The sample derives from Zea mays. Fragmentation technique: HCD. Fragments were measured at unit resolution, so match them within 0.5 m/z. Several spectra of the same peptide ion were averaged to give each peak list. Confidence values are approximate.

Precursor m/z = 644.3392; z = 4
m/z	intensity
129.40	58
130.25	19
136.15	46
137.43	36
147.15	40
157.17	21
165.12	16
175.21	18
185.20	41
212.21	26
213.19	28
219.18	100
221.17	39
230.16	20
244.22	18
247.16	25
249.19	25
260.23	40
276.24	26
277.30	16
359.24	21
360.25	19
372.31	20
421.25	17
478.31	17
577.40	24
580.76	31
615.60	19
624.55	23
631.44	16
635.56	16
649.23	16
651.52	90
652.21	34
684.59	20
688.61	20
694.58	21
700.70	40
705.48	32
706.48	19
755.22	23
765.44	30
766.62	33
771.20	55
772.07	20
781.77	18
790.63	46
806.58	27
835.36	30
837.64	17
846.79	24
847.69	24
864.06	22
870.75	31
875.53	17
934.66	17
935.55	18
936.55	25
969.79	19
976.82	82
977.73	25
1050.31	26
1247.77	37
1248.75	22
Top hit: VFQTFPDAHGVKPNTETFNAIIK (99%)
Modifications: none; Calculated mass: 2573.3278 Da
Assigned peaks: y1 = 147.15, y2 = 260.23, y6 = 705.48, y7 = 806.58, y8 = 935.55, y11 = 1247.77, y11^2 = 624.55, y12^2 = 688.61, y14^2 = 766.62, y16^2 = 870.75, y16^3 = 580.76, y18^2 = 976.82, y18^3 = 651.52, y19^2 = 1050.31, y19^3 = 700.70, b2 = 247.16, a2 = 219.18, b7 or y15^2 = 835.36, y6 13C = 706.48, y11 13C = 1248.75